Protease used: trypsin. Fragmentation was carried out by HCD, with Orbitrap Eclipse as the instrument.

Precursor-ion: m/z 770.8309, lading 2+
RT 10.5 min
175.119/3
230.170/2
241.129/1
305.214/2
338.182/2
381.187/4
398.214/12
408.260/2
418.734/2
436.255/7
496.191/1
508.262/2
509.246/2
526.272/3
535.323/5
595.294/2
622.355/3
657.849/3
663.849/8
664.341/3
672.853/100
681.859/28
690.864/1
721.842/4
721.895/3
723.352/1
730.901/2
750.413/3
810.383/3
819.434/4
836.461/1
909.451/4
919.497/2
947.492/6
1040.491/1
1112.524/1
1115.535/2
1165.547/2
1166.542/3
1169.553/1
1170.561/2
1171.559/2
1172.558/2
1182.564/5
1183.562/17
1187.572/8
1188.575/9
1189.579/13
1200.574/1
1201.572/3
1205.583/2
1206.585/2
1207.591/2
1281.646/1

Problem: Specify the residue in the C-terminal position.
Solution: Arginine (R)

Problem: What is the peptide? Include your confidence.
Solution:
1. [TMTpro]-MVSQS[Phospho]QPGS[Phospho]R (high, 99%)

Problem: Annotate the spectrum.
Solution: 398.214 -> y4-H3PO4+, 436.255 -> b1+, 947.492 -> b6-H3PO4+, 535.323 -> b2+, 819.434 -> b5-H3PO4+, 721.842 -> parent-H3PO4++, 526.272 -> y5-H3PO4+, 622.355 -> b3+, 175.119 -> y1+, 750.413 -> b4+, 305.214 -> intact tag, 408.260 -> a1+, 496.191 -> y4+

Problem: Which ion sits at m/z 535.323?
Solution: m/z 535.323 is labelled b2+, which refers to the first 2 residues (MV), charge 1+.

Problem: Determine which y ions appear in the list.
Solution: y1 and y4.

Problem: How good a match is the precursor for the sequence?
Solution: The m/z should be 770.8312 in theory, so the error is -0.4 ppm.

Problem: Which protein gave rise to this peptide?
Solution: CLIP-associating protein 2 (CLASP2, O75122), residues 451 to 460.